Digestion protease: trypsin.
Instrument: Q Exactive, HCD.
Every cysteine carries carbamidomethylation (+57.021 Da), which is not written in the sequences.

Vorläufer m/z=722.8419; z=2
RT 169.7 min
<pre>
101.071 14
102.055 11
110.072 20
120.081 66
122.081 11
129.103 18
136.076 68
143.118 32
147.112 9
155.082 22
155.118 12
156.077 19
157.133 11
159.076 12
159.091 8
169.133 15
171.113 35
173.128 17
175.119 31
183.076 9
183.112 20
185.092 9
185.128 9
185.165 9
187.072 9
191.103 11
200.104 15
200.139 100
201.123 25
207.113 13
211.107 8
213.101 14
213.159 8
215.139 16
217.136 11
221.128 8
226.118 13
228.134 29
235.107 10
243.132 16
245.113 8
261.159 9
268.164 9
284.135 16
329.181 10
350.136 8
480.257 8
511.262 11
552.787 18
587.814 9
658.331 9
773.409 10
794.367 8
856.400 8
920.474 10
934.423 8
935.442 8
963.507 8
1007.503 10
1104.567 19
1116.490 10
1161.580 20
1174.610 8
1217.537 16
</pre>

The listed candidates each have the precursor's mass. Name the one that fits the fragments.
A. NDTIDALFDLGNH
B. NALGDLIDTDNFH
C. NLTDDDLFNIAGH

NLTDDDLFNIAGH, candidate C.

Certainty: confident
Interpreted peaks: Imm-H = 110.07; Imm-F = 120.08; y1 = 156.08; a2 = 200.14; b2-NH3 = 211.11; y2 = 213.10; b2 = 228.13; y3 = 284.14; b3 = 329.18; y5 = 511.26; y6 = 658.33; b8 = 934.42; y10 = 1116.49; y11 = 1217.54